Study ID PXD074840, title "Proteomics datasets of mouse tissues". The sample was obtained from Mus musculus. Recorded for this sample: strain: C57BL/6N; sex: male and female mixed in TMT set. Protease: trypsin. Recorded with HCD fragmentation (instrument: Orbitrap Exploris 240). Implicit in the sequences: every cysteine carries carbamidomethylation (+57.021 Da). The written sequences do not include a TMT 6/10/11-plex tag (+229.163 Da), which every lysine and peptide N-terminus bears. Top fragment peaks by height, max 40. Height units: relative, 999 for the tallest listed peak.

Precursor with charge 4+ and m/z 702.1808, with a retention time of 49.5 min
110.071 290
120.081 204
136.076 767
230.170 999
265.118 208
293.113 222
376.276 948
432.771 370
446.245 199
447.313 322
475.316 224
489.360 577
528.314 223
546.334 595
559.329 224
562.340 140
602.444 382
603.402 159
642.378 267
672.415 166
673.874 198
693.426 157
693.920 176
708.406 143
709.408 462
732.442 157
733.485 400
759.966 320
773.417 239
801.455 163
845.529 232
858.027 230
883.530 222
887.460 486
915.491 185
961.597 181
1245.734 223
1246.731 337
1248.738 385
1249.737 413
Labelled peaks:
cleaved tag 230.170
y(1)+ 376.276
imm. Y 136.076
b(5)++ 546.334
b(3)++ 432.771
y(2)+ 447.313
y(10)++ 759.966
y(12)++ 858.027
y(3)-NH3+ 559.329
Best match: KYNINPVSLTVGKQEAK, strong
Calculated monoisotopic mass: 2804.6935 Da
Precursor mass error: +0.2 ppm
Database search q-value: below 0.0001
Protein: Alpha-aminoadipic semialdehyde synthase, mitochondrial (Aass, Q99K67)
Protein positions: 523-539
Neutral mass: 2804.694 Da
Order not shown by the fragments: K1-N3, I4-N5, P6-V7, S8-E15